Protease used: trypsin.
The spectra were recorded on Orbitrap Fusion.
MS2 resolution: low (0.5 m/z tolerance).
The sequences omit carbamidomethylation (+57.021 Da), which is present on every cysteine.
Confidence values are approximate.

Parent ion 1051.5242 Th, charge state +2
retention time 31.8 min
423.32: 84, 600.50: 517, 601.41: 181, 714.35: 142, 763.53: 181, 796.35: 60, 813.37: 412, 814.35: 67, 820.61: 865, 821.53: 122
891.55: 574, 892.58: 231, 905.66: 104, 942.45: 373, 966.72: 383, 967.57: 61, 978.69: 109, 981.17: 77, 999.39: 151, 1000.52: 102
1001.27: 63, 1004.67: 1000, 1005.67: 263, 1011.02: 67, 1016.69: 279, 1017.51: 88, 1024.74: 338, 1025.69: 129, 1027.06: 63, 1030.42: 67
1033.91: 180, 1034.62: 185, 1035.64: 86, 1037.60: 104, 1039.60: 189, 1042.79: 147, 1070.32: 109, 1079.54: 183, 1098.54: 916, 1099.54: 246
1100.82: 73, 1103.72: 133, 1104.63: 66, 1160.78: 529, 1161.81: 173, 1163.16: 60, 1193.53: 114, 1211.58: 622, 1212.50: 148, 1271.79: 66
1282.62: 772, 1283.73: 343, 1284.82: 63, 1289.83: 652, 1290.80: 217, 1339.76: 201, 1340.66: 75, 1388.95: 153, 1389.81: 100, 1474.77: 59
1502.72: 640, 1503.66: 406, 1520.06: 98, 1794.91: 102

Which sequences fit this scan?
{"GLHDCMVEGVLAGYPVTGVK": 0.99}

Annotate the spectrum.
mz,ion
423.32,b4
600.50,y6
601.41,y6 iso1
714.35,b6
763.53,y7
796.35,b7-NH3
813.37,b7
814.35,b7 iso1
820.61,y8
821.53,y8 iso1
891.55,y9
892.58,y9 iso1
942.45,b8
966.72,y18++
978.69,b19++
999.39,b9
1000.52,b9 iso1
1004.67,y10
1005.67,y10 iso1
1042.79,precursor-H2O++
1098.54,b10
1099.54,b10 iso1
1103.72,y11
1104.63,y11 iso1
1160.78,y12
1161.81,y12 iso1
1193.53,b11-H2O
1211.58,b11
1212.50,b11 iso1
1271.79,y13-H2O
1282.62,b12
1283.73,b12 iso1
1289.83,y13
1290.80,y13 iso1
1339.76,b13
1340.66,b13 iso1
1388.95,y14
1389.81,y14 iso1
1474.77,a14
1502.72,b14
1503.66,b14 iso1
1520.06,y15
1794.91,y17

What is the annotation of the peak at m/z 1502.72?
The annotation at m/z 1502.72 is b14, which stands for the first 14 residues (GLHDCMVEGVLAGY), charge 1+.

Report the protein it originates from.
Elongation factor G (fusA, A0AAC9QUZ2), residues 540 to 559.

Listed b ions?
b4, b6, b7, b8, b9, b10, b11, b12, b13, b14 and b19.